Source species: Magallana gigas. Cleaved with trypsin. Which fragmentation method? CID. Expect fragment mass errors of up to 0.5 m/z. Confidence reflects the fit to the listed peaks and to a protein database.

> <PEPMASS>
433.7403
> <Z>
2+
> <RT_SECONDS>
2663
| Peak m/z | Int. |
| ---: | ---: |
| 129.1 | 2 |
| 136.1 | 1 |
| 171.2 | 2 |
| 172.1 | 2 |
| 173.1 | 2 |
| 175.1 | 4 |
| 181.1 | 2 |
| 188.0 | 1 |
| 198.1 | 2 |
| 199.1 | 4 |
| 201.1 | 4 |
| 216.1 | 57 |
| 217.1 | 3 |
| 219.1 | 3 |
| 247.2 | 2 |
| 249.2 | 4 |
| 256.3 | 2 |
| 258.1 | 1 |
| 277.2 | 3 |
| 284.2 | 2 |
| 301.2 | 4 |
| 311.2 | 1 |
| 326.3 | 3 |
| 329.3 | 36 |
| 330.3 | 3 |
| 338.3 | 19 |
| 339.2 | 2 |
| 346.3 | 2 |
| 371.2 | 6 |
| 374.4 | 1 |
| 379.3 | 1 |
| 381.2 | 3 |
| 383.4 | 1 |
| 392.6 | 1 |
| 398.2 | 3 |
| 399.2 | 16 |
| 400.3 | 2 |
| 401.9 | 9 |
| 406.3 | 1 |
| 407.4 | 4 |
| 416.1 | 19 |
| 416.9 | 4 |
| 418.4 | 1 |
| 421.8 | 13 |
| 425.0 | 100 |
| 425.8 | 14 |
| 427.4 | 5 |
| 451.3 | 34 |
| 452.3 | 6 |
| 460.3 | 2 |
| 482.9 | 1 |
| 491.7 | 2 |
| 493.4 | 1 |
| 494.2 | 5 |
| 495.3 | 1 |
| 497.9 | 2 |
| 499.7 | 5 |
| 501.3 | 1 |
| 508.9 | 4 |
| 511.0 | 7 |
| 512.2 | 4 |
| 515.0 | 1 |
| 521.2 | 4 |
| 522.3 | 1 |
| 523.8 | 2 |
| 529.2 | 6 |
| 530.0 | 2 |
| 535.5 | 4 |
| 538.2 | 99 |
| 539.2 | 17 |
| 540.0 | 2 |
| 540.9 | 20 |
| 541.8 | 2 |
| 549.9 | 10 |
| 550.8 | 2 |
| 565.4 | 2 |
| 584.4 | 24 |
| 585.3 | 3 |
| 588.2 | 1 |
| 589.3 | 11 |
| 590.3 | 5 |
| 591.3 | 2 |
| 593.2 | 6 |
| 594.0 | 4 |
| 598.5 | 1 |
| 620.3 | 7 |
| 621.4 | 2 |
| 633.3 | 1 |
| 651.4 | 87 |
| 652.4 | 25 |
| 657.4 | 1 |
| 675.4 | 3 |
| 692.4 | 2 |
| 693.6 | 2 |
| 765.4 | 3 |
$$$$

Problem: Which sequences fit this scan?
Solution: TNLSIYR
P(correct): 99%

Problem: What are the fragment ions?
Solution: 175.1 = y1+ | 338.3 = y2+ | 451.3 = y3+ | 538.2 = y4+ | 651.4 = y5+ | 765.4 = y6+ | 216.1 = b2+ | 329.3 = b3+ | 416.1 = b4+ | 529.2 = b5+ | 521.2 = y4-NH3+ | 199.1 = b2-NH3+ | 398.2 = b4-H2O+ | 399.2 = b4-NH3+ | 675.4 = b6-NH3+ | 301.2 = a3+ | 425.0 = precursor-H2O++ | 400.3 = b4-NH3+ isotope | 452.3 = y3+ isotope | 522.3 = y4-NH3+ isotope | 530.0 = b5+ isotope | 539.2 = y4+ isotope | 652.4 = y5+ isotope

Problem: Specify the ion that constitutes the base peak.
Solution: m/z 425.0 represents precursor-H2O++, namely the whole peptide after loss of water.

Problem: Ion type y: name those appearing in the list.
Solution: y1, y2, y3, y4, y5 and y6.

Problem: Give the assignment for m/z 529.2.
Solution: The ion observed at m/z 529.2 is b5+. It represents the first 5 residues (TNLSI), charge 1+.